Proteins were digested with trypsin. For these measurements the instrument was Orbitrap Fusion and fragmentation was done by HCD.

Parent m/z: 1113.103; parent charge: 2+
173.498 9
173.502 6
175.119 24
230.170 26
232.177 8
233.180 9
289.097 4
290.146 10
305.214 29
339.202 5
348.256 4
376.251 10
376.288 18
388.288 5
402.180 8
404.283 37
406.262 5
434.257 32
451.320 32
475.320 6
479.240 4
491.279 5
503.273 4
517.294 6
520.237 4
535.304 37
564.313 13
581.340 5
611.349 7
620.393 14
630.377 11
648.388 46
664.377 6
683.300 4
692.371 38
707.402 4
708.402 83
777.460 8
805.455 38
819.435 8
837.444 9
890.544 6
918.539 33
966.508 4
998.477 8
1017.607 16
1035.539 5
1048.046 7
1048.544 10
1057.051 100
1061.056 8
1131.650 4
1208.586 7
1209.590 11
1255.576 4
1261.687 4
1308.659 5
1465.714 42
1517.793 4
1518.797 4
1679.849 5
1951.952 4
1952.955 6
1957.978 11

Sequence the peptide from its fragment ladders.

The neutral mass calculated from the precursor m/z 1113.103 and charge 2+ is 2224.191 Da.

y series from the C-terminal end, starting value H2O + H+ (19.018):
y1 451.320: +432.302 = K(+304.21)
y2 611.349: +160.029 = C(+57.02)
y3 708.402: +97.053 = P
y4 837.444: +129.042 = E
y? 1208.586: +371.142 = a gap, left open
Interval from the last y ion to the full peptide (MH+): 1016.61 = a gap, left open

b ions: N-terminus first, starting mass one proton (1.007):
b1 404.283: +403.276 = V with the terminal +304.21
b2 564.313: +160.030 = C(+57.02)
b3 692.371: +128.058 = Q
b4 805.455: +113.084 = L/I
b5 918.539: +113.084 = L/I
b6 1017.607: +99.068 = V
b7 1131.650: +114.043 = N
b? 1517.793: +386.143 = a gap, left open
Remaining mass between the last b ion and MH+ - H2O: 689.40 = a gap, left open

Given the precursor mass, the b ion at 1131.650 and the y ion at 837.444 break bonds that are 257.11 apart: perhaps A + W, or E + Q (order unknown)

Putting the steps together: [TMTpro]-VC[Carbamidomethyl]QLLVN(257.11 Da)EPC[Carbamidomethyl]K[TMTpro]. This is not a full sequence. Mass does not tell L from I, so L stands for either.

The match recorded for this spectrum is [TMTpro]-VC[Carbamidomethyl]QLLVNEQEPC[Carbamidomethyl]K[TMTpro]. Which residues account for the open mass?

EQ accounts for the 257.11 gap (calc. 257.101).
The peptide's calculated mass is 2224.184 Da.

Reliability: 0.99
Peak assignments: intact tag = 305.21 | a1 = 376.29 | internal C[Carbamidomethyl]QL = 402.18 | b1 = 404.28 | y1 = 451.32 | b2 = 564.31 | y2 = 611.35 | a3 = 664.38 | b3 = 692.37 | y3 = 708.40 | a4 = 777.46 | b4 = 805.46 | y4-H2O = 819.44 | y4 = 837.44 | a5 = 890.54 | b5 = 918.54 | b6 = 1017.61 | b7 = 1131.65 | y7 = 1208.59 | b10 = 1517.79 | b10 M+1 = 1518.80